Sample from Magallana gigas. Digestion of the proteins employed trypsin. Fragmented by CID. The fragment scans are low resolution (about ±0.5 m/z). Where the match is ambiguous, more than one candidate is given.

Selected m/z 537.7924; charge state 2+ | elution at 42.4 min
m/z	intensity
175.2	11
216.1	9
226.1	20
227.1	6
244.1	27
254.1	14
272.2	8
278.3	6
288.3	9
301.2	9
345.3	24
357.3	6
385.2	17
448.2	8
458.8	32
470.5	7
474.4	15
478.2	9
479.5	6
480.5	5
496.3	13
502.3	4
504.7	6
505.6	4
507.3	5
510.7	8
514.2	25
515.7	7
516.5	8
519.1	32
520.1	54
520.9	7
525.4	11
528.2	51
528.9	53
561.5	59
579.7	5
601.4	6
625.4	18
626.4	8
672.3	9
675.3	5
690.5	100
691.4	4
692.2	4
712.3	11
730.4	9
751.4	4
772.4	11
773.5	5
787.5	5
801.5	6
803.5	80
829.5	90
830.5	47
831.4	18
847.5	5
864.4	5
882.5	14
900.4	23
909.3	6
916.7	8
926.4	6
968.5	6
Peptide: ASILESEGIR (99%)
Modified residues: none; Theoretical neutral mass: 1073.5717 Da; Error: -1.3 ppm; Intensity explained: 53%; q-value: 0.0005; Precursor neutral mass: 1073.570 Da; Order not shown by the fragments: none
Explained peaks:
175.2: y(1)
244.1: a(3)
254.1: b(3)-18
272.2: b(3)
288.3: y(2)
345.3: y(3)
357.3: a(4)
385.2: b(4)
458.8: y(8)^2+
474.4: y(4)
496.3: b(5)-18
502.3: y(9)^2+
514.2: b(5)
528.9: parent-18^2+
561.5: y(5)
601.4: b(6)
672.3: y(6)-18
690.5: y(6)
691.4: y(6) isotope
712.3: b(7)-18
730.4: b(7)
787.5: b(8)
803.5: y(7)
882.5: b(9)-18
900.4: b(9)
916.7: y(8)